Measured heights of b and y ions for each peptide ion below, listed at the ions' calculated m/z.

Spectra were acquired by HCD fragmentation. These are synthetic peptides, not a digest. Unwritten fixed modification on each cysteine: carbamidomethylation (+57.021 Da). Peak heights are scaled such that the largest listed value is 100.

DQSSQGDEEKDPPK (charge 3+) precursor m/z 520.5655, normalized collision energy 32
147.113 : 4 (y1) / 244.093 : 22 (b2) / 244.166 : 14 (y2) / 331.125 : 2 (b3) / 341.218 : 100 (y3) / 507.741 : 4 (y9^2) / 571.770 : 2 (y10^2) / 615.286 : 8 (y11^2) / 658.802 : 28 (y12^2) / 713.383 : 1 (y6)
842.425 : 1 (y7) / 1014.474 : 7 (y9)

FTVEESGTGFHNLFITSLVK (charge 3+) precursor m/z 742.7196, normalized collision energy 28
147.113 : 11 (y1) / 246.181 : 9 (y2) / 249.123 : 52 (b2) / 348.192 : 3 (b3) / 359.265 : 2 (y3) / 446.297 : 7 (y4) / 477.234 : 7 (b4) / 547.345 : 12 (y5) / 586.345 : 7 (y10^2) / 606.277 : 1 (b5)
659.880 : 1 (y11^2) / 688.390 : 9 (y12^2) / 710.331 : 1 (b13^2) / 738.914 : 8 (y13^2) / 767.425 : 27 (y14^2) / 807.497 : 10 (y7) / 810.941 : 48 (y15^2) / 875.462 : 60 (y16^2) / 920.582 : 4 (y8) / 939.983 : 100 (y17^2)
989.518 : 100 (y18^2) / 990.989 : 3 (b18^2) / 1034.625 : 12 (y9) / 1040.042 : 22 (y19^2) / 1040.523 : 25 (b19^2) / 1171.683 : 8 (y10) / 1375.773 : 3 (y12)

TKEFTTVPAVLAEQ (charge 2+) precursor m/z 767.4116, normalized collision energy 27
147.076 : 90 (y1) / 230.150 : 5 (b2) / 276.119 : 31 (y2) / 347.156 : 21 (y3) / 359.193 : 4 (b3) / 452.742 : 1 (b8^2) / 460.240 : 21 (y4) / 488.261 : 6 (b9^2) / 506.261 : 6 (b4) / 537.795 : 13 (b10^2)
559.309 : 7 (y5) / 594.337 : 11 (b11^2) / 607.309 : 8 (b5) / 629.856 : 7 (b12^2) / 630.346 : 4 (y6) / 694.377 : 5 (b13^2) / 708.356 : 11 (b6) / 727.398 : 100 (y7) / 807.425 : 86 (b7) / 826.467 : 6 (y8)
904.477 : 2 (b8) / 927.515 : 1 (y9) / 975.515 : 16 (b9) / 1028.562 : 1 (y10) / 1074.583 : 42 (b10) / 1187.667 : 28 (b11) / 1258.704 : 29 (b12) / 1387.747 : 23 (b13)